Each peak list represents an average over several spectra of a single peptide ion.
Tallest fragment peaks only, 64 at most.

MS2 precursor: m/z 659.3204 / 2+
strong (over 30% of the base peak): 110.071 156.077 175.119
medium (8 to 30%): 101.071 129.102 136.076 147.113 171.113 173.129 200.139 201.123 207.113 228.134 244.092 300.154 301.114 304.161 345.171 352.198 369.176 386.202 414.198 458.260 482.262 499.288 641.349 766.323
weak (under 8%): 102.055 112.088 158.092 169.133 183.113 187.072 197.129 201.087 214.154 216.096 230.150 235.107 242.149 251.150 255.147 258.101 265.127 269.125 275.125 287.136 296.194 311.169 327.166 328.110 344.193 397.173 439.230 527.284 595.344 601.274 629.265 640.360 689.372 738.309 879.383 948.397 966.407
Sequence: YAQEHHLSPVH (firm)
Modified residues: none
Chemical formula: C59H84N18O17
Explained intensity: 37%
Taxon: Escherichia coli
Order not shown by the fragments: Y1-A2, Q3-H5
Marked peaks: 156.077 y1+, 255.147 y2+, 352.198 y3+, 439.230 y4+, 689.372 y6+, 235.107 b2+, 629.265 b5+, 766.323 b6+, 207.113 a2+, 601.274 a5+, 101.071 Imm-Q, 102.055 Imm-E, 110.071 Imm-H, 136.076 Imm-Y

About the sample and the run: Taxonomy: Escherichia coli. Fragmentation was done with HCD.